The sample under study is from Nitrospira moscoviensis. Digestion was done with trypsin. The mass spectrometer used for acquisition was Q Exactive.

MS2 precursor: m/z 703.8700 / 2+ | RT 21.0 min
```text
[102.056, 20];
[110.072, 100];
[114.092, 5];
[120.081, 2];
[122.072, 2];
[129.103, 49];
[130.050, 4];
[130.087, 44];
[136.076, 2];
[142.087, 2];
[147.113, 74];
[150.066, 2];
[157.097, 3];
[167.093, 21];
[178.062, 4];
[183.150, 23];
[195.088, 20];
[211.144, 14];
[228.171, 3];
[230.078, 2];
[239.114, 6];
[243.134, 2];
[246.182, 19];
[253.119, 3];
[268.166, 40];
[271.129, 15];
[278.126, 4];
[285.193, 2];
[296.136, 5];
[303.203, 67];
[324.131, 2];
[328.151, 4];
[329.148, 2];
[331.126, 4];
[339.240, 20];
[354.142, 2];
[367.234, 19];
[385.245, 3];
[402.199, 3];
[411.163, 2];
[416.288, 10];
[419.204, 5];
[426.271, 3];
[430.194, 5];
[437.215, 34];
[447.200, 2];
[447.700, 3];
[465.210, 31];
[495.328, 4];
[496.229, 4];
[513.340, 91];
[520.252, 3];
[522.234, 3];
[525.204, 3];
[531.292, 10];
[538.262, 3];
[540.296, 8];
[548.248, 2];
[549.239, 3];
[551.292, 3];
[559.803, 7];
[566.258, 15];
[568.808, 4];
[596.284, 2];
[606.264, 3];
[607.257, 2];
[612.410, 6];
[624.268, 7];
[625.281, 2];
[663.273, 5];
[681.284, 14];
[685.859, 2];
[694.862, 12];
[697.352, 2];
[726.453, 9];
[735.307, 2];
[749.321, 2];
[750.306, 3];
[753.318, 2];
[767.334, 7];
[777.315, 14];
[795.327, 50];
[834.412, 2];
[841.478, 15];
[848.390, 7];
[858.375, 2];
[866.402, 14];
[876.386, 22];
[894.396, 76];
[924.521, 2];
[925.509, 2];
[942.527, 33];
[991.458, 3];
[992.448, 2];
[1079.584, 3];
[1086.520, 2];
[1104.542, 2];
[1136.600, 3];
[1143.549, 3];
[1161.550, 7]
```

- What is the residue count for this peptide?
  Length: 13 residues.

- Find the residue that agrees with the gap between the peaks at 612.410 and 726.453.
  The match is asparagine (N): gap 114.043, residue mass 114.043.

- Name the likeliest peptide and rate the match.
  1. [Formyl]-IEGHTDNVPIGVK - good, 90%

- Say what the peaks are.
  imm(E) (102.06), imm(H) (110.07), a1 (114.09), y1-18 (129.10), y1-17 (130.09), b1 (142.09), y1 (147.11), int(GV) (157.10), int(GH-28) (167.09), int(PI-28) (183.15), int(GH) (195.09), int(PI) (211.14), y2-18 (228.17), int(DN) (230.08), int(HT) (239.11), a2 (243.13), y2 (246.18), b2-18 (253.12), int(PIG) (268.17), b2 (271.13), int(GHT-18) (278.13), y3-18 (285.19), int(GHT) (296.14), y3 (303.20), int(EGH) (324.13), b3 (328.15), int(DNV) (329.15), int(TDN) (331.13), int(HTD) (354.14), int(VPIG) (367.23), int(GHTD) (411.16), y4 (416.29), int(TDNV) (430.19), a4 (437.22), b4-18 (447.20), b8(2+) (447.70), b4 (465.21), b9(2+) (496.23), y5 (513.34), y10-18(2+) (531.29), a5 (538.26), y10(2+) (540.30), b5-18 (548.25), y11-18(2+) (559.80), b5 (566.26), y11(2+) (568.81), y6 (612.41), b6-18 (663.27), b6 (681.28), precursor-18(2+) (694.86), y7 (726.45), a7 (767.33), b7-18 (777.32), b7 (795.33), y8 (841.48), a8 (866.40), b8-18 (876.39), b8 (894.40), y9-18 (924.52), y9 (942.53), b9 (991.46), y10 (1079.58), b10-18 (1086.52), b10 (1104.54), y11 (1136.60), b11-18 (1143.55), b11 (1161.55)

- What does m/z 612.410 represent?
  Peak at m/z 612.410, assigned y6: the last 6 residues (VPIGVK), charge 1+.

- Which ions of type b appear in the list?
  b1, b2, b3, b4, b5, b6, b7, b8, b9, b10 and b11.

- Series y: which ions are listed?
  y1, y2, y3, y4, y5, y6, y7, y8, y9, y10 and y11.